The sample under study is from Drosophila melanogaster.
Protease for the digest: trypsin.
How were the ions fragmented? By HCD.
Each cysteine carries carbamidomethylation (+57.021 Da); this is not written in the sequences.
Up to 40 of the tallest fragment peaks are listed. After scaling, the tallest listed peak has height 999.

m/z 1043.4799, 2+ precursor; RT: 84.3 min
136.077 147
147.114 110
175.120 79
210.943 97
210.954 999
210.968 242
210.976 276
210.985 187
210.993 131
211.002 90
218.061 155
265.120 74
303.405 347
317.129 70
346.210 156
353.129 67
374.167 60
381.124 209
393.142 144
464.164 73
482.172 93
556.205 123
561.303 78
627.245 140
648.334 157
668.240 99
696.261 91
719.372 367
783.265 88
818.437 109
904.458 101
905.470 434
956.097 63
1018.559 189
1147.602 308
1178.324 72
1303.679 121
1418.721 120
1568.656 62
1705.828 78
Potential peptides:
1. CGYTGEDGVEISVASSQAQK (prob. 99%)
Calculated mass: 2084.9321 Da; Share of listed intensity explained: 50%; Backbone bonds with an ion: 14 of 19; Source protein: Aminomethyltransferase (Gcst, Q5BII9); Position in protein: 225-244; Protein's organism: Drosophila melanogaster; Neutral mass: 2084.945 Da; Order taken from the database: C1-G2, G5-E6, G8-V9, S16-Q17, A18-Q19
Peak labels:
| m/z | ion |
|---|---|
| 136.08 | Y immonium |
| 147.11 | y1 |
| 218.06 | b2 |
| 265.12 | int. YT |
| 346.21 | y3 |
| 353.13 | a3 |
| 374.17 | int. ASSQ |
| 381.12 | b3 |
| 464.16 | b4-H2O |
| 482.17 | b4 |
| 561.30 | y5 |
| 648.33 | y6 |
| 668.24 | b6 |
| 719.37 | y7 |
| 783.27 | b7 |
| 818.44 | y8 |
| 905.47 | y9 |
| 1018.56 | y10 |
| 1147.60 | y11 |
| 1303.68 | y13 |
| 1418.72 | y14 |
| 1705.83 | y17 |